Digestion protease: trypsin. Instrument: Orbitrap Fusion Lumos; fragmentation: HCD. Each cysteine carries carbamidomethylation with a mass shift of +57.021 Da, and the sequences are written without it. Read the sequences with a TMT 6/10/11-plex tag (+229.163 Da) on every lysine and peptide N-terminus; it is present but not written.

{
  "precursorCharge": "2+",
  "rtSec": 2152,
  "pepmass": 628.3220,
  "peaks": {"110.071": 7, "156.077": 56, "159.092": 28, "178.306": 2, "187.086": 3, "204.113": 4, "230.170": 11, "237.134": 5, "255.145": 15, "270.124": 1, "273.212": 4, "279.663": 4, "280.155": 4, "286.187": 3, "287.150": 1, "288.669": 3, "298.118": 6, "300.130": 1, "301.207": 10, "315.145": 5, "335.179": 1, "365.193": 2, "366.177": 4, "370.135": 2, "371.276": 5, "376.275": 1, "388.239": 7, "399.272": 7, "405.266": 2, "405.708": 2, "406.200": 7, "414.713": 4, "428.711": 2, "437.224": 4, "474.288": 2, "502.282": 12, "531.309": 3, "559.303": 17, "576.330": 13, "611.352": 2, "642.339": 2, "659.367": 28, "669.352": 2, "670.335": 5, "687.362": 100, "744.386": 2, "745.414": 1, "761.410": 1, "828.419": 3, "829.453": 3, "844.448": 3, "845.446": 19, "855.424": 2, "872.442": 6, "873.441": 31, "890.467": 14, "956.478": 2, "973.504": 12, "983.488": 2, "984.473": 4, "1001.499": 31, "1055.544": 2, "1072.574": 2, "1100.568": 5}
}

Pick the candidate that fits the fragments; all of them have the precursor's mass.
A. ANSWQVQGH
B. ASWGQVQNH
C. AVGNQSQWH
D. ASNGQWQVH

Candidate D. Match counts for b and y ions: 4 for A, 5 for B, 3 for C and 10 for D.

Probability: 99%
Peak labels: 687.362 (b5), 156.077 (y1), 873.441 (b6), 1001.499 (b7), 659.367 (a5), 159.092 (imm(W)), 845.446 (a6), 559.303 (b4), 255.145 (y2), 502.282 (b3), 973.504 (a7), 230.170 (cleaved tag), 301.207 (b1), 388.239 (b2), 110.071 (imm(H)), 315.145 (internal-QW), 670.335 (b5-NH3), 1100.568 (b8), 237.134 (y2-H2O), 984.473 (b7-NH3), 366.177 (y3-NH3), 273.212 (a1), 531.309 (a4), 365.193 (y3-H2O), 1072.574 (a8), 474.288 (a3), 855.424 (b6-H2O), 669.352 (b5-H2O), 983.488 (b7-H2O), 287.150 (internal-QW-CO), 300.130 (internal-NGQ)